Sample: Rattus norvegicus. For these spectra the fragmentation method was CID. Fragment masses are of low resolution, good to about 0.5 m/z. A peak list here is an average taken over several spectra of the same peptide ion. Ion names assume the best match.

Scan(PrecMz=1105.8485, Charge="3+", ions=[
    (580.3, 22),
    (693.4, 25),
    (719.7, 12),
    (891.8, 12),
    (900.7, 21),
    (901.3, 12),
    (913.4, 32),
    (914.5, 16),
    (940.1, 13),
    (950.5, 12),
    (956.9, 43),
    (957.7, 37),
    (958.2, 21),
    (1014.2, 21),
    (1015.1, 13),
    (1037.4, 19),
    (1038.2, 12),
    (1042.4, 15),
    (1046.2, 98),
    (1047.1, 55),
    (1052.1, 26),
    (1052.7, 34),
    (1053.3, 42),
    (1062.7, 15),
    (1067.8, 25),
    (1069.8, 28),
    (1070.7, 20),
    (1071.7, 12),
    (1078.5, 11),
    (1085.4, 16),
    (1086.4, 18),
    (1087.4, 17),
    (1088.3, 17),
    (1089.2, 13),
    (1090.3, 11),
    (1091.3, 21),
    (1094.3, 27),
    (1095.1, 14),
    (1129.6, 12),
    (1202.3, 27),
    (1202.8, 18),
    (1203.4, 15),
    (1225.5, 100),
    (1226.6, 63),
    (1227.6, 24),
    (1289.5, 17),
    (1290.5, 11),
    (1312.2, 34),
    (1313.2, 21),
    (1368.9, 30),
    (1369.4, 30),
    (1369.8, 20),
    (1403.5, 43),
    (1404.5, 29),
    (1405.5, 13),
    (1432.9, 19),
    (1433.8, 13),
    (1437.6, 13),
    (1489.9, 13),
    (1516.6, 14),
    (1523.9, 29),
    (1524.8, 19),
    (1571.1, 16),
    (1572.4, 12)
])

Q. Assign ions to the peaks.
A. 580.3 y4, 693.4 y5 +I, 913.4 y7 +GY, 1042.4 y8 +E, 1129.6 y9 +S, 1289.5 y10 +C[+57.0215], 1403.5 y11 +N, 1516.6 y12 +I, 940.1 y15++ +FSQ, 1046.2 y17++ +PD, 1523.9 y25++, 950.5 b8, 1225.5 b10 +C[+57.0215]D, 1437.6 b12 +PD, 900.7 b15++ +FSQ, 956.9 b16++ +I, 1014.2 b17++ +N, 1202.3 b20++ +C[+57.0215]SE, 1312.2 b22++ +GY, 1368.9 b23++ +I, 1432.9 b24++ +Q, 1489.9 b25++ +N, 1571.1 b26++ +Y, 914.5 y7 isotope, 1226.6 b10 isotope, 1290.5 y10 isotope, 1404.5 y11 isotope

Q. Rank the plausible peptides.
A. LRPHFLSVC[+57.0215]DPDFSQINC[+57.0215]SEGYIQNYR (confidence 99%)

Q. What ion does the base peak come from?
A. m/z 1225.5 = b10; the first 10 residues (LRPHFLSVCD), charge 1+.

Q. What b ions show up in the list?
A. b8, b10, b12, b15, b16, b17, b20, b22, b23, b24, b25 and b26.

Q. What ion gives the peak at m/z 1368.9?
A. Peak m/z 1368.9 -> b23++: the first 23 residues (LRPHFLSVCDPDFSQINCSEGYI), charge 2+.

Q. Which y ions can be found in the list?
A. y4, y5, y7, y8, y9, y10, y11, y12, y15, y17 and y25.